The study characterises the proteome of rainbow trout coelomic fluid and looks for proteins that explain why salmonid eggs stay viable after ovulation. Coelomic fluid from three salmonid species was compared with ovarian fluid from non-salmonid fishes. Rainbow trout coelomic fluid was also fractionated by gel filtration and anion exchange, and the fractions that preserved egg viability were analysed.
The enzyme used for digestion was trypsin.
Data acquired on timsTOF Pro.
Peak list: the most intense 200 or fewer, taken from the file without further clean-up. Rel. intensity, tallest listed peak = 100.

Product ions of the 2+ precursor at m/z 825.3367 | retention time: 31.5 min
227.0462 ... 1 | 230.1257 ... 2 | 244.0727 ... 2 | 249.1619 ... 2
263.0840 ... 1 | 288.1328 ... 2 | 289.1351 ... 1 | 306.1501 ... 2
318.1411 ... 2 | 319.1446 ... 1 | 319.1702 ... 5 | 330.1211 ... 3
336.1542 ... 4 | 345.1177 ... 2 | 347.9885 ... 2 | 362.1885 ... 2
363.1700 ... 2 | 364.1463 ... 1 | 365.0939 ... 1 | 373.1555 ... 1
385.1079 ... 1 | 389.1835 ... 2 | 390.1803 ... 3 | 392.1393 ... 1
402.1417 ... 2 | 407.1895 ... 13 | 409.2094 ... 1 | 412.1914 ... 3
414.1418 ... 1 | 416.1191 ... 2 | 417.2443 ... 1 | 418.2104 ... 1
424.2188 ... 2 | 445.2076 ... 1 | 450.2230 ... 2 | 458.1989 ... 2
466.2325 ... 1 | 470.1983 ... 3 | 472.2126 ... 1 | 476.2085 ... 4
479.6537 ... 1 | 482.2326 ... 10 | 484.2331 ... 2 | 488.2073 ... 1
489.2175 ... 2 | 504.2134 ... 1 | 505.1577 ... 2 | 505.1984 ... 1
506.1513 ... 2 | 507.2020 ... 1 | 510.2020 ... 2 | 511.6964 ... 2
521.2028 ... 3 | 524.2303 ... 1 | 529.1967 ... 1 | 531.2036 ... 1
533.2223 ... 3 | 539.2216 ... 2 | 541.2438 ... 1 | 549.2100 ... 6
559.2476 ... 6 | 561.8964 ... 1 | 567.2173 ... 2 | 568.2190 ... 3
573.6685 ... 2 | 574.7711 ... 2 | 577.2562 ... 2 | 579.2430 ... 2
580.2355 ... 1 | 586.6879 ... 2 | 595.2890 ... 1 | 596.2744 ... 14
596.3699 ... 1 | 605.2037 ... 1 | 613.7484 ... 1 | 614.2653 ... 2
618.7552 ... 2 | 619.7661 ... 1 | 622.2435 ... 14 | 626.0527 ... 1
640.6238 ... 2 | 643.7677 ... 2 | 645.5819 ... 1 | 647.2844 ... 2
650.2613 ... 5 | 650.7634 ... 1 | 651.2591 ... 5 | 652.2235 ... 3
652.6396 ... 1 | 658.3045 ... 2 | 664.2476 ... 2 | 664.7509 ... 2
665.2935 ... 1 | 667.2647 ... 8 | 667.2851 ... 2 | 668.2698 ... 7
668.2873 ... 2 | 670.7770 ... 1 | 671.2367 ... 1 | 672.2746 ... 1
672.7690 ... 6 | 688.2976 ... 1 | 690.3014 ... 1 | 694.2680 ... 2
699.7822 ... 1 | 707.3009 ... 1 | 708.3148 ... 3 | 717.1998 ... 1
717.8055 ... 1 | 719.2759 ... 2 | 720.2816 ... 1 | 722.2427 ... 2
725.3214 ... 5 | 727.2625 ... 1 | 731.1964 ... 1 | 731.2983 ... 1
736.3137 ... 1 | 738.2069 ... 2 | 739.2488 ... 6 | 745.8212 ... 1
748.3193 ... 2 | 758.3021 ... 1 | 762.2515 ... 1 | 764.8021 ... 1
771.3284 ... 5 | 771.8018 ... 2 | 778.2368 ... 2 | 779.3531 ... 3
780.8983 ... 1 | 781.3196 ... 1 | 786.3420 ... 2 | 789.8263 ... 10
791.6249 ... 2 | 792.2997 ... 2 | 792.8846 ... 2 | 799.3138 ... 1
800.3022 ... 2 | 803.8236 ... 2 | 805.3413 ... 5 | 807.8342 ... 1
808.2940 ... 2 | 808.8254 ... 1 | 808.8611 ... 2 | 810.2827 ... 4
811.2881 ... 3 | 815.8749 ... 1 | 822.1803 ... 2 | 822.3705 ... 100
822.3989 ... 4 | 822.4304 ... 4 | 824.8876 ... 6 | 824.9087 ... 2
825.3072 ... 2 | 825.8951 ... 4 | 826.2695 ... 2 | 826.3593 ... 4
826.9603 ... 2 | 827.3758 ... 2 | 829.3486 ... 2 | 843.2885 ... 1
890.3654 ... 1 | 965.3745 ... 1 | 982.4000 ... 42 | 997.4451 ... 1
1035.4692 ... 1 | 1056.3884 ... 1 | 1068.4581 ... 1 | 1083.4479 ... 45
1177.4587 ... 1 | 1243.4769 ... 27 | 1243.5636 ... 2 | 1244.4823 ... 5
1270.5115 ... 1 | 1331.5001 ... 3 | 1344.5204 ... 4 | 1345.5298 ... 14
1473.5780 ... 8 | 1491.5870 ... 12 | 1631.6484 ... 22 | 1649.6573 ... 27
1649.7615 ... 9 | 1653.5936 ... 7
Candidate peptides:
* ASFTC(cam)TC(cam)PENYSGR (prob. 0.99)
Modifications: carbamidomethylation on C5 and carbamidomethylation on C7
Formula: C67H100N20O25S2
Matched intensity: 55%
Neutral mass: 1648.659 Da
Stretches of unproven order: S12-R14
Annotation: y7 at 822.37; y9 at 1083.45; y8 at 982.40; precursor at 1649.66; y10 at 1243.48; y10^2 at 622.24; y5 at 596.27; b4 at 407.19; y12 at 1491.59; y13^2 at 789.83; y4 at 482.23; y12-H2O at 1473.58; b5-H2O at 549.21; y11^2 at 672.77; y3 at 319.17; y10 13C at 1244.48; y6 at 725.32; y7-NH3 at 805.34; b6-H2O at 650.26; y11 at 1344.52; int(SFT) at 336.15; b7-H2O at 810.28; b7-H2O 13C at 811.29; b11 at 1331.50; y9-H2O^2 at 533.22; a5 at 539.22; y11-NH3^2 at 664.25; y5-NH3 at 579.24; int(SFT-H2O) at 318.14; b5 at 567.22; b3-H2O at 288.13; b4-H2O at 389.18; y11-NH3^2 13C at 664.75; int(FTC(cam)T) at 510.20; y6-H2O at 707.30; y8-NH3 at 965.37